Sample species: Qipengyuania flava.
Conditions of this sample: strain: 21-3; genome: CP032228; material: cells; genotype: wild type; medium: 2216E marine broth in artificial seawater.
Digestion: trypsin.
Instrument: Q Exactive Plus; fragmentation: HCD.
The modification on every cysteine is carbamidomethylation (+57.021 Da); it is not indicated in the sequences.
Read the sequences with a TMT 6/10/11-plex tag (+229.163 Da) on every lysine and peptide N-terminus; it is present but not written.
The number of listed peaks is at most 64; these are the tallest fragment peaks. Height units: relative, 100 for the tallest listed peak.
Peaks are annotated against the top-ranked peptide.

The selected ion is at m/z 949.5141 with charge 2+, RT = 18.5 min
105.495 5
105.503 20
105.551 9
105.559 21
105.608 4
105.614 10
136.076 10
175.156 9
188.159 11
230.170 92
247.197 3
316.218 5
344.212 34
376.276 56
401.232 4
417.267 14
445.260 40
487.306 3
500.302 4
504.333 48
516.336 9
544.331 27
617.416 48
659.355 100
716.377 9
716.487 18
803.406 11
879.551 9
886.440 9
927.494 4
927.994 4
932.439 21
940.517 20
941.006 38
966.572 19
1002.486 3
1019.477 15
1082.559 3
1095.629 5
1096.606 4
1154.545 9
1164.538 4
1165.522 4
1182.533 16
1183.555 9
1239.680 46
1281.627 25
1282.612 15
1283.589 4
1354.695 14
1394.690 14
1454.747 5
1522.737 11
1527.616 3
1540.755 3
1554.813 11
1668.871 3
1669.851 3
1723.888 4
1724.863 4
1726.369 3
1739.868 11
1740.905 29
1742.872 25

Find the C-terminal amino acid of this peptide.
The residue is lysine (K).

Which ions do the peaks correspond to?
| m/z | ion |
|---|---|
| 376.276 | y1+ |
| 504.333 | y2+ |
| 617.416 | y3+ |
| 716.487 | y4+ |
| 879.551 | y5+ |
| 966.572 | y6+ |
| 1095.629 | y7+ |
| 1239.680 | y9+ |
| 1354.695 | y10+ |
| 1554.813 | y12+ |
| 344.212 | b1+ |
| 445.260 | b2+ |
| 544.331 | b3+ |
| 659.355 | b4+ |
| 716.377 | b5+ |
| 803.406 | b6+ |
| 932.439 | b7+ |
| 1019.477 | b8+ |
| 1182.533 | b9+ |
| 1281.627 | b10+ |
| 1394.690 | b11+ |
| 1522.737 | b12+ |
| 487.306 | y2-NH3+ |
| 1164.538 | b9-H2O+ |
| 1165.522 | b9-NH3+ |
| 316.218 | a1+ |
| 417.267 | a2+ |
| 516.336 | a3+ |
| 1154.545 | a9+ |
| 940.517 | parent-H2O++ |
| 941.006 | parent-NH3++ |
| 136.076 | immonium Y |
| 230.170 | whole tag |

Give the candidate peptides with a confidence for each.
NTVDGSESYVLQK
Confidence in the match: 99%

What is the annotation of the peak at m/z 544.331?
The peak at m/z 544.331 is assigned to b3+, which represents the first 3 residues (NTV), charge 1+.

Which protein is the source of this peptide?
3,4-dihydroxy-2-butanone 4-phosphate synthase (ribBA, A0A3T1CIX9), residues 289 to 301 (shared; other genes: 1).

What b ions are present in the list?
b1, b2, b3, b4, b5, b6, b7, b8, b9, b10, b11 and b12.

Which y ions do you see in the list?
y1, y2, y3, y4, y5, y6, y7, y9, y10 and y12.